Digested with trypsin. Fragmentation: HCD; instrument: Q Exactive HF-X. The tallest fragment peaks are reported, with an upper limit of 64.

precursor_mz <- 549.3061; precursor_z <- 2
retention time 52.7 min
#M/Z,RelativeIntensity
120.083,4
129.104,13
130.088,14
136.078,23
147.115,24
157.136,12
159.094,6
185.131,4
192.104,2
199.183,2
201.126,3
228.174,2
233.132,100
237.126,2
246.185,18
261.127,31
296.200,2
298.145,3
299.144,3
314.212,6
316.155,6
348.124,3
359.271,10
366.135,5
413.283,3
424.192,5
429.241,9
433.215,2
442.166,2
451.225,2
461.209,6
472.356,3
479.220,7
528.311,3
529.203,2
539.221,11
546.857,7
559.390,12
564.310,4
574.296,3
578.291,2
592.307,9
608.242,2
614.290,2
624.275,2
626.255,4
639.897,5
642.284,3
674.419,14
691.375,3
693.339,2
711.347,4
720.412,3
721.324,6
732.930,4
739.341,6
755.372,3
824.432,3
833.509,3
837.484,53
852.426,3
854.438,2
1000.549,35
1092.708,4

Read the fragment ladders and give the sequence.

With a charge of 2+, the precursor at m/z 549.3061 amounts to 1096.598 Da as a neutral molecule.

Start at 19.018 (water plus a proton) and follow the y series from the C-terminus:
y1 147.115: +128.097 = K
y2 246.185: +99.070 = V
y3 359.271: +113.086 = L/I
y4 472.356: +113.085 = L/I
y5 559.390: +87.034 = S
y6 674.419: +115.029 = D
y7 837.484: +163.065 = Y
y8 1000.549: +163.065 = Y
From the final y ion to the full peptide (MH+): 97.06 = P

Starting from a proton (1.007), the b series reads from the N-terminus:
b2 261.127: +260.120 = a gap consistent with L/I + M(+15.99), or P + Y
b3 424.192: +163.065 = Y
b4 539.221: +115.029 = D
b5 626.255: +87.034 = S
b6 739.341: +113.086 = L/I
b7 852.426: +113.085 = L/I
Taking water and the last b ion from MH+ leaves 227.17 = a gap consistent with K + V

Matched peptide: PYYDSLLVK. Calculated mass: 1096.580 Da. The masses do not tell L from I, so that choice is not read from the ladders.

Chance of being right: 99%
Peak labels: 233.132 a2; 837.484 y7; 1000.549 y8; 261.127 b2; 147.115 y1; 136.078 Imm-Y; 246.185 y2; 674.419 y6; 130.088 y1-NH3; 129.104 y1-H2O; 559.390 y5; 539.221 b4; 359.271 y3; 429.241 internal DSLL; 479.220 internal YDSL; 739.341 b6; 721.324 b6-H2O; 314.212 internal SLL; 316.155 internal DSL; 366.135 internal YDS; 424.192 b3; 626.255 b5; 711.347 a6; 298.145 internal DSL-H2O; 201.126 internal SL; 852.426 b7; 472.356 y4; 824.432 a7; 348.124 internal YDS-H2O; 413.283 internal SLLV; 608.242 b5-H2O; 228.174 y2-H2O; 442.166 internal YYD; 529.203 internal YYDS; 296.200 internal SLL-H2O